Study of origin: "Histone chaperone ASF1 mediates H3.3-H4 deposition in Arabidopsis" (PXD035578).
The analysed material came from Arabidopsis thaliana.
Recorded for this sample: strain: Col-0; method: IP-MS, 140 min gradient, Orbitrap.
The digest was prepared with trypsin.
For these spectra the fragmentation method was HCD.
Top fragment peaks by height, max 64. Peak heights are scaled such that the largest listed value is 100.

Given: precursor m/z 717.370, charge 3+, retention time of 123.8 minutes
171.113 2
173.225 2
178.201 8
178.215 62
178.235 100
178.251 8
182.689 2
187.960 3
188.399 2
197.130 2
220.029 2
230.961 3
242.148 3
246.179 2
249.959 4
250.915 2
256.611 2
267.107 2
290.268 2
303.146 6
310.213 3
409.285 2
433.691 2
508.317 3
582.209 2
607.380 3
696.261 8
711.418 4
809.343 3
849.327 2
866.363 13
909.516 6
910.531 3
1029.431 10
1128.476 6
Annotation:
mz,ion
866.363,b8
1029.431,b9
696.261,b6
909.516,y8
303.146,y2
1128.476,b10
711.418,y6
809.343,b7
607.380,int. PTPVIV
310.213,int. VIP
849.327,b8-NH3
582.209,b5
267.107,b2
433.691,b8^2
Candidate peptides:
* HEDAENIGYVIPTPVIVHF: near certain
Modifications: none; Cleavages seen: 10 of 18; Peptide ends: one end was not made by the enzyme; Residues the ladder does not order: H1-E2, D3-E5, P12-T13, P14-V17, H18-F19